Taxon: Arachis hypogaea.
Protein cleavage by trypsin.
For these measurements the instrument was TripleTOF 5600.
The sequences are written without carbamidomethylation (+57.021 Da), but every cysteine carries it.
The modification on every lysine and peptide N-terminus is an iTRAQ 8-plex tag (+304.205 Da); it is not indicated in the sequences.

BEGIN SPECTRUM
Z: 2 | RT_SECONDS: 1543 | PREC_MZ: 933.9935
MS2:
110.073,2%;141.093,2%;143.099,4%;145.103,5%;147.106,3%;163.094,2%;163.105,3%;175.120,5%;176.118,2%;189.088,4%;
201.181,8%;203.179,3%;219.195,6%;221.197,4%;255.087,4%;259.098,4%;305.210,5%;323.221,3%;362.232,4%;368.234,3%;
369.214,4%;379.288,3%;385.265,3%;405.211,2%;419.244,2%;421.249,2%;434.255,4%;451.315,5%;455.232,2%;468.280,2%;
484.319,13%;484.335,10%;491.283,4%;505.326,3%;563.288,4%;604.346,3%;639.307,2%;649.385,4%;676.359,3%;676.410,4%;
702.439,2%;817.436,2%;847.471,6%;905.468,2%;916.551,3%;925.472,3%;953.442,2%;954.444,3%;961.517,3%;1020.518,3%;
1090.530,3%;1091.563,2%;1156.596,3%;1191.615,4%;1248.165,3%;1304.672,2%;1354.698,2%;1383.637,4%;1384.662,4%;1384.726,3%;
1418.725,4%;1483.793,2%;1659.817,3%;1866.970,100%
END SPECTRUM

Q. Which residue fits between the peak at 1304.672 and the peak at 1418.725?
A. Measured gap 114.053 versus residue mass 114.043: a match to asparagine (N).

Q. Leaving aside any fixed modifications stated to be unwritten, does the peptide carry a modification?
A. No modifications to list.

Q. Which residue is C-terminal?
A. Arginine, written R.

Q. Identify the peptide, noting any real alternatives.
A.
* GSNITGADFTDVPLR	99%

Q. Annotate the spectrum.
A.
175.120  y1
305.210  whole tag
362.232  b1
368.234  y3-NH3
484.319  y4
817.436  b6-NH3
847.471  y7
925.472  prec-NH3(2+)
1020.518  b8
1191.615  y11
1304.672  y12
1418.725  y13
1866.970  prec

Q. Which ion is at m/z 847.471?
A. It is y7 at m/z 847.471: the last 7 residues (FTDVPLR), charge 1+.

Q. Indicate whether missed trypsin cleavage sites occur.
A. None were missed.

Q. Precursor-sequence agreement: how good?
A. Theory gives m/z 933.9968; the error is then -3.5 ppm.

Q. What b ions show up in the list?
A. b1 and b8.